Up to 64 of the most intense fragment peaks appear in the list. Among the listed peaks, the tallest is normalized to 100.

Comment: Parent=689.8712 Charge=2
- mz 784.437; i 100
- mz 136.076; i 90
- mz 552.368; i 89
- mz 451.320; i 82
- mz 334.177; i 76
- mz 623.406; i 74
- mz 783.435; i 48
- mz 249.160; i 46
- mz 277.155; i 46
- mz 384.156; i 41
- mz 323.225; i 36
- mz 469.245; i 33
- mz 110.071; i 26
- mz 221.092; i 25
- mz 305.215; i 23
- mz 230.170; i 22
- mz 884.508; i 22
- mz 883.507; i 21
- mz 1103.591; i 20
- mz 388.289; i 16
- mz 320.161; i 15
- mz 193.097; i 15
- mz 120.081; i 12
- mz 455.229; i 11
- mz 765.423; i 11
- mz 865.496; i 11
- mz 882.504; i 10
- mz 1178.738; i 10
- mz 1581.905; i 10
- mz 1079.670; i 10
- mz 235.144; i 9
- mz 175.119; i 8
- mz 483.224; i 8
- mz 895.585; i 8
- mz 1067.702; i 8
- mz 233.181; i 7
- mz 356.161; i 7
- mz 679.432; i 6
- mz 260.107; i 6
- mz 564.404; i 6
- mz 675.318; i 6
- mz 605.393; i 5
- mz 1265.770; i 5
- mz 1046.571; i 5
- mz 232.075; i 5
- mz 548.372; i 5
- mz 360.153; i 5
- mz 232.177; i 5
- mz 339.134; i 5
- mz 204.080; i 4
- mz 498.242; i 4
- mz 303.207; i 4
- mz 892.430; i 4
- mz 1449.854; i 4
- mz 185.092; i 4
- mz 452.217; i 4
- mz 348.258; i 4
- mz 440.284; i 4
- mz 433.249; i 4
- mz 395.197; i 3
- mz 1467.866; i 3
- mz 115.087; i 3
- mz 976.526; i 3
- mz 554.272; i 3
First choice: IYGYVC[Carbamidomethyl]ATK[TMTpro] [99%]
Modified residues: carbamidomethylation on C6 and a TMTpro tag on K9
Chemical formula: C57[13C]7H100N12[15N]2O17S
Mass error: -0.6 ppm
Share of listed intensity explained: 59%
Bond coverage: 7 of 8
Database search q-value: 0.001
Measured neutral mass: 1377.728 Da
Ions assigned:
- mz 784.437; i 100; annotation ?
- mz 136.076; i 90; annotation immonium Y
- mz 552.368; i 89; annotation y2+
- mz 451.320; i 82; annotation y1+
- mz 334.177; i 76; annotation b3+
- mz 623.406; i 74; annotation y3+
- mz 783.435; i 48; annotation y4+
- mz 249.160; i 46; annotation a2+
- mz 277.155; i 46; annotation b2+
- mz 384.156; i 41; annotation internal YGY
- mz 323.225; i 36; annotation ?
- mz 469.245; i 33; annotation ?
- mz 110.071; i 26; annotation ?
- mz 221.092; i 25; annotation internal YG
- mz 305.215; i 23; annotation cleaved tag
- mz 230.170; i 22; annotation ?
- mz 884.508; i 22; annotation ?
- mz 883.507; i 21; annotation ?
- mz 1103.591; i 20; annotation ?
- mz 388.289; i 16; annotation ?
- mz 320.161; i 15; annotation internal GYV
- mz 193.097; i 15; annotation internal YG-CO
- mz 120.081; i 12; annotation ?
- mz 455.229; i 11; annotation ?
- mz 765.423; i 11; annotation y4-H2O+
- mz 865.496; i 11; annotation ?
- mz 882.504; i 10; annotation y5+
- mz 1178.738; i 10; annotation ?
- mz 1581.905; i 10; annotation ?
- mz 1079.670; i 10; annotation ?
- mz 235.144; i 9; annotation ?
- mz 175.119; i 8; annotation ?
- mz 483.224; i 8; annotation internal YGYV
- mz 895.585; i 8; annotation ?
- mz 1067.702; i 8; annotation ?
- mz 233.181; i 7; annotation ?
- mz 356.161; i 7; annotation ?
- mz 679.432; i 6; annotation ?
- mz 260.107; i 6; annotation internal VC[Carbamidomethyl]
- mz 564.404; i 6; annotation ?
- mz 675.318; i 6; annotation ?
- mz 605.393; i 5; annotation y3-H2O+
- mz 1265.770; i 5; annotation ?
- mz 1046.571; i 5; annotation ?
- mz 232.075; i 5; annotation internal C[Carbamidomethyl]A
- mz 548.372; i 5; annotation ?
- mz 360.153; i 5; annotation ?
- mz 232.177; i 5; annotation ?
- mz 339.134; i 5; annotation ?
- mz 204.080; i 4; annotation internal C[Carbamidomethyl]A-CO
- mz 498.242; i 4; annotation ?
- mz 303.207; i 4; annotation ?
- mz 892.430; i 4; annotation ?
- mz 1449.854; i 4; annotation ?
- mz 185.092; i 4; annotation ?
- mz 452.217; i 4; annotation ?
- mz 348.258; i 4; annotation ?
- mz 440.284; i 4; annotation ?
- mz 433.249; i 4; annotation ?
- mz 395.197; i 3; annotation ?
- mz 1467.866; i 3; annotation ?
- mz 115.087; i 3; annotation ?
- mz 976.526; i 3; annotation ?
- mz 554.272; i 3; annotation ?

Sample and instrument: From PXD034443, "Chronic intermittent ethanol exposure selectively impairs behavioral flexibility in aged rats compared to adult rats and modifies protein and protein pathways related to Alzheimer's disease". The analysed material came from Rattus norvegicus. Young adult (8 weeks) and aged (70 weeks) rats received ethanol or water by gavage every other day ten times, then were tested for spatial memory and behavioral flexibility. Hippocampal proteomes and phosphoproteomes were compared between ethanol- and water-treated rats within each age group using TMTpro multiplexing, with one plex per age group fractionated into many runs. Sample conditions: material: hippocampus; time: young adult (8 weeks old at start); tmt mix: ethanol gavage and water gavage rats; fraction: 6. Digestion of the proteins employed trypsin. Instrument of acquisition: Q Exactive HF.